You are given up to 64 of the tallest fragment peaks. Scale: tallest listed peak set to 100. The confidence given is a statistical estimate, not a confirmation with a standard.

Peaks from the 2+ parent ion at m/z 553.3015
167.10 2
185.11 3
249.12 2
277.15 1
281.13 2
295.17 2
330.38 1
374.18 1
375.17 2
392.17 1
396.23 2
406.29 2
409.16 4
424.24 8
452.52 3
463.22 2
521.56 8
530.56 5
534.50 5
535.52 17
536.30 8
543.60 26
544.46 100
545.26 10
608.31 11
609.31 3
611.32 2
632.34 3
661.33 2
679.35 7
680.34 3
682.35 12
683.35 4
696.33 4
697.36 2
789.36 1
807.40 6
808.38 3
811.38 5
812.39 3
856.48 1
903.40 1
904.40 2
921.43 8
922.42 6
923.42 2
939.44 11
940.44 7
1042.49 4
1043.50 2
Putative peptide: R(+10)QEAIAQNR(+10)
Certainty: near certain, 99%
Precursor mass error: -1.7 ppm
Bond coverage: 7 of 8
Protein: Pre-mRNA-processing-splicing factor 8 (PRPF8, Q6P2Q9)
Residues: 1393-1401
Stretches of unproven order: A4-I5
Marked peaks:
ion	m/z
y1-18	167.10
y1	185.11
b2-18	277.15
y2-18	281.13
b2	295.17
a3	396.23
y3-18	409.16
b3	424.24
p-18(2+)	544.46
b5	608.31
b5 13C	609.31
b6-18	661.33
b6	679.35
b6 13C	680.34
y6	682.35
y6 13C	683.35
b7-18	789.36
b7	807.40
b7 13C	808.38
y7	811.38
y7 13C	812.39
b8-18	903.40
y8	939.44
y8 13C	940.44

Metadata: Derived from Homo sapiens. Sample conditions: strain: 293T; material: cell lysate; extract: streptavidin affinity purification. The proteins had been digested by trypsin. Recorded on LTQ Orbitrap Velos. Fragments were measured at unit resolution, so match them within 0.5 m/z.